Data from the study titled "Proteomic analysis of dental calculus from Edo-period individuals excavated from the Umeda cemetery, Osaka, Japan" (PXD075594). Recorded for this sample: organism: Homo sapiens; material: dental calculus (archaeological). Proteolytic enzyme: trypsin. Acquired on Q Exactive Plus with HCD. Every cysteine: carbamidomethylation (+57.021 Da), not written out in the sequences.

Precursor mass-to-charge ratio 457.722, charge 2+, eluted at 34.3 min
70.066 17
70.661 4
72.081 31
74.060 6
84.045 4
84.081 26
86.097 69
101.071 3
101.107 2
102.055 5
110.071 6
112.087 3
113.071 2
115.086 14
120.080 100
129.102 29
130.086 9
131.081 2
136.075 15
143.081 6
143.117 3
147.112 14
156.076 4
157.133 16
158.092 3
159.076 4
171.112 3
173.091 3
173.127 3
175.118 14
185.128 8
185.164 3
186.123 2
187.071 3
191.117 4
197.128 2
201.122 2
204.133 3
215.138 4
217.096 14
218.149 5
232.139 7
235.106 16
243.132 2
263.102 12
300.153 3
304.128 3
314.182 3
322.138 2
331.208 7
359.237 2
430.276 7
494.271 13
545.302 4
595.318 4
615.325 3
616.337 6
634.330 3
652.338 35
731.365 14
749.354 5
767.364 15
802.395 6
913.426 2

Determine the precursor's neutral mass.
913.429 Da, i.e. (m/z − 1.00728) × 2.

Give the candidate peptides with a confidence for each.
FDGTYVGR, probability 99%

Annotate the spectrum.
72.081 (imm V) | 74.060 (imm T) | 112.087 (imm R-NH3) | 120.080 (imm F) | 131.081 (internal GT-CO) | 136.075 (imm Y) | 158.092 (y1-NH3+) | 159.076 (internal GT) | 175.118 (y1+) | 232.139 (y2+) | 235.106 (a2+) | 263.102 (b2+) | 304.128 (internal GTY-H2O) | 314.182 (y3-NH3+) | 322.138 (internal GTY) | 331.208 (y3+) | 494.271 (y4+) | 595.318 (y5+) | 634.330 (y6-H2O+) | 652.338 (y6+) | 749.354 (y7-H2O+) | 767.364 (y7+)

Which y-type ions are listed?
y1, y2, y3, y4, y5, y6 and y7.

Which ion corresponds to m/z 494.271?
The m/z 494.271 peak is y4+, meaning the last 4 residues (YVGR), charge 1+.

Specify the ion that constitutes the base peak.
The signal at m/z 120.080 corresponds to imm F, namely the immonium ion of phenylalanine.